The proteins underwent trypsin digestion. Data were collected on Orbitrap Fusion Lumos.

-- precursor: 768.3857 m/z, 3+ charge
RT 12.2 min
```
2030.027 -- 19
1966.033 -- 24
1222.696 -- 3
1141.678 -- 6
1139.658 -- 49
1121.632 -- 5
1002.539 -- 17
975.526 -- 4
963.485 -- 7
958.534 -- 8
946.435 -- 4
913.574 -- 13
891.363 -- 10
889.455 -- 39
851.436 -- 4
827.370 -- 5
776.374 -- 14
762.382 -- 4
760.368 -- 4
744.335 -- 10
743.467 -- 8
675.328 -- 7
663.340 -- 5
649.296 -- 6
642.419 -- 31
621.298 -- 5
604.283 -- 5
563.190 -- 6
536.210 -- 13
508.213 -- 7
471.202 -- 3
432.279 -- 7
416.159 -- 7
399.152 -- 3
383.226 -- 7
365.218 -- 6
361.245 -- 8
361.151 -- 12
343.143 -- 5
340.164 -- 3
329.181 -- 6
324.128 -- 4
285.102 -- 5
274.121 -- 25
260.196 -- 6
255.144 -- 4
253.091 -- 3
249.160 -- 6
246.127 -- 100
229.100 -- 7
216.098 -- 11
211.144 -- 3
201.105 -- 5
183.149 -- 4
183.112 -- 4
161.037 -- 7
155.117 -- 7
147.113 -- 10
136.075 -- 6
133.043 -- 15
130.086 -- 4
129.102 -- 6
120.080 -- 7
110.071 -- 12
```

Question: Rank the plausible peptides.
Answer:
1) C(cam)LSQLYDHM(ox)PEGLTPLATLK (secure, 99%)

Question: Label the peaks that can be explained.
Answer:
y1 +K 147.113
y2 +L 260.196
y3 +T 361.245
y4 +A 432.279
y6 +PL 642.419
y7 +T 743.467
y9 +GL 913.574
y11 +PE 1139.658
y15²⁺ 851.436
y18 +SQL 2030.027
b2 +C(cam)L 274.121
b3 +S 361.151
y1-H2O 129.102
y1-NH3 130.086
y17-NH3²⁺ 963.485
y18-CH4SO 1966.033
b3-H2O 343.143
b4-H2O 471.202
a1 133.043
a2 246.127
parent-H2O³⁺ 762.382
int. PL-CO 183.149
int. PL 211.144
int. SQ 216.098
int. DH 253.091
int. HM(ox) 285.102
int. LSQ 329.181
int. TPLA 383.226
int. YDH 416.159
int. YDHM(ox) 563.190
imm(H) 110.071
imm(Y) 136.075

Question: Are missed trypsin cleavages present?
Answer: Zero.

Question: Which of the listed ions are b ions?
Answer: b2 and b3.

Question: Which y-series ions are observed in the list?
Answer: y1, y2, y3, y4, y6, y7, y9, y11, y15 and y18.